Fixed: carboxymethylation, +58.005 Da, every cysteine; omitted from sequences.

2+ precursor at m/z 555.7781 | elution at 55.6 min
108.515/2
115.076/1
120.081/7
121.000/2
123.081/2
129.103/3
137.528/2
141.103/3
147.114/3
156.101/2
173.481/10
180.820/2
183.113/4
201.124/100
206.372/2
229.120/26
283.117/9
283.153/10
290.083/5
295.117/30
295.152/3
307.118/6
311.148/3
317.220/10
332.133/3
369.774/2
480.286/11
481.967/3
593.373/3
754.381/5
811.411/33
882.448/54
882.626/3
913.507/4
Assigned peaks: 201.124 a2, 882.448 y8, 811.411 y7, 229.120 b2, 480.286 y4, 317.220 y3, 754.381 y6, 290.083 internal-AGC, 332.133 internal-GCI, 129.103 y1-H2O, 593.373 y5, 147.114 y1
Proposed sequence: DLAGCIYGLK
Probability: 99%
Lower-ranked matches: none in contention
Modified residues: only the fixed ones
Intensity explained: 69%
Bonds covered: 7 of 9
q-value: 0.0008
Source protein: Isocitrate dehydrogenase [NADP] (MEDL_67662, A0A8S3VHW6)
Protein positions: 412-421
Measured neutral mass: 1109.542 Da
Order not shown by the fragments: D1-L2, G8-L9

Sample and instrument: The sample comes from Mytilus edulis. Gel bands reduced with DTT, alkylated with iodoacetic acid, trypsin digested; nano-LC on Acclaim PepMap C18, 3 h 2-35% acetonitrile gradient; Orbitrap Fusion, MS1 120,000 resolution, HCD MS2 at top speed. Digest: trypsin. Mass spectrometer used: Orbitrap Fusion.